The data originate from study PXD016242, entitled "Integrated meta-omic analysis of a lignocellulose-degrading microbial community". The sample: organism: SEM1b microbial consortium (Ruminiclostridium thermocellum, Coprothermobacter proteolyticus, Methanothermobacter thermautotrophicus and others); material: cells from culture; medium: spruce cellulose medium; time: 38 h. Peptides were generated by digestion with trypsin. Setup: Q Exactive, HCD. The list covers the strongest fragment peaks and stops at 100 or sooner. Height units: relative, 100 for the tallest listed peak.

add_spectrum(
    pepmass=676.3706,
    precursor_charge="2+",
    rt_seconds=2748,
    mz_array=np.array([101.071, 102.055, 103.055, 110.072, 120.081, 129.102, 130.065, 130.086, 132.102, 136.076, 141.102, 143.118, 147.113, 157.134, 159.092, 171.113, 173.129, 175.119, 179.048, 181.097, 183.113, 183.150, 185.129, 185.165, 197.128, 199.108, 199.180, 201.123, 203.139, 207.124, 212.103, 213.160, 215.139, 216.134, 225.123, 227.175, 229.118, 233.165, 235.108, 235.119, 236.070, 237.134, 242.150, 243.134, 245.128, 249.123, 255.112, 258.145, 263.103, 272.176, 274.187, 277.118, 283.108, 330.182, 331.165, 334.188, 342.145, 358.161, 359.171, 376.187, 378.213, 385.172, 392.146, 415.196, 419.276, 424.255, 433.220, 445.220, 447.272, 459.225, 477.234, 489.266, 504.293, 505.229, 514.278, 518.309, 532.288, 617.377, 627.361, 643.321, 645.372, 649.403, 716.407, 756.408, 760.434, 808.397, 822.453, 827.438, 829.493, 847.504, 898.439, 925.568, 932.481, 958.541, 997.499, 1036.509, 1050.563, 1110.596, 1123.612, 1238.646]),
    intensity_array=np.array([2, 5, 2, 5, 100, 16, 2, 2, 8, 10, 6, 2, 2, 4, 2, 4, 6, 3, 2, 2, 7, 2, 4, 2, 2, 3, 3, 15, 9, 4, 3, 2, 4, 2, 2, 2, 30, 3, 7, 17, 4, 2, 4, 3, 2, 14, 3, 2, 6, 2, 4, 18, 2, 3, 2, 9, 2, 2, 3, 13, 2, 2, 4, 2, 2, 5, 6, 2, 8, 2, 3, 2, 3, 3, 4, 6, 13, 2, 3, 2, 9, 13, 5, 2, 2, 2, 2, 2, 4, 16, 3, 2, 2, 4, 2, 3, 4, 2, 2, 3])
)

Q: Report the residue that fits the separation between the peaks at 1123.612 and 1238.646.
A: The residue mass of aspartate (D) is 115.027, which matches the gap of 115.034.

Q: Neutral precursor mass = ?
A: The value is 1350.727 Da, the product of (m/z − 1.00728) and 2.

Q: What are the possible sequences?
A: {"LDFEPTPHVLAL": "firm, 99%"}

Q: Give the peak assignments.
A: 132.102: y1, 203.139: y2, 649.403: y6, 847.504: y8, 424.255: y8²⁺, 1123.612: y10, 1238.646: y11, 229.118: b2, 376.187: b3, 505.229: b4, 1036.509: b9, 185.129: y2-H2O, 829.493: y8-H2O, 958.541: y9-H2O, 201.123: a2, 477.234: a4, 171.113: int(PT-CO), 181.097: int(PT-H2O), 185.165: int(VL-CO), 199.108: int(PT), 207.124: int(PH-CO), 213.160: int(VL), 235.108: int(DF-CO), 235.119: int(PH), 237.134: int(HV), 249.123: int(FE-CO), 263.103: int(DF), 277.118: int(FE), 334.188: int(PHV), 392.146: int(DFE), 433.220: int(PTPH), 447.272: int(PHVL), 518.309: int(PHVLA), 532.288: int(PTPHV), 645.372: int(PTPHVL), 102.055: imm(E), 110.072: imm(H), 120.081: imm(F)

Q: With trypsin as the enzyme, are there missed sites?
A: The peptide contains none.